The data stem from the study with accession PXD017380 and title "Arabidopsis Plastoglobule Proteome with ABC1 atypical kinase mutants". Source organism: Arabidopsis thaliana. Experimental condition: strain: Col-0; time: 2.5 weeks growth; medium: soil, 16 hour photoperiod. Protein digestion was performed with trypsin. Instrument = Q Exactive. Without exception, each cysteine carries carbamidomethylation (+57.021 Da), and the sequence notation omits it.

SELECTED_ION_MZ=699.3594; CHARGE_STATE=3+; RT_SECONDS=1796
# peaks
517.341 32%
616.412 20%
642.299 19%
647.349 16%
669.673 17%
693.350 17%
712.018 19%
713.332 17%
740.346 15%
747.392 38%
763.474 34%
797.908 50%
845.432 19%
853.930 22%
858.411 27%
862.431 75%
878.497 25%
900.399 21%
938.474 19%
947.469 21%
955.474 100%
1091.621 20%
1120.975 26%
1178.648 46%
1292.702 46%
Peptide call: SVSVETNSNSNVDFVIEKK, 99%
Modifications: none | Chemical formula: C89H146N24O34 | Mass error: +6.2 ppm | Matched intensity: 72% | Cleavages seen: 11 of 18 | Precursor neutral mass: 2095.056 Da | Termini: one end was not made by the enzyme
Interpreted peaks:
y17++: 955.474
y15++: 862.431
y14++: 797.908
y10: 1178.648
y11: 1292.702
y13++: 747.392
y6: 763.474
y4: 517.341
y7: 878.497
y15-NH3++: 853.930
b9-H2O: 900.399
y5: 616.412
y9: 1091.621
prec-H2O+++: 693.350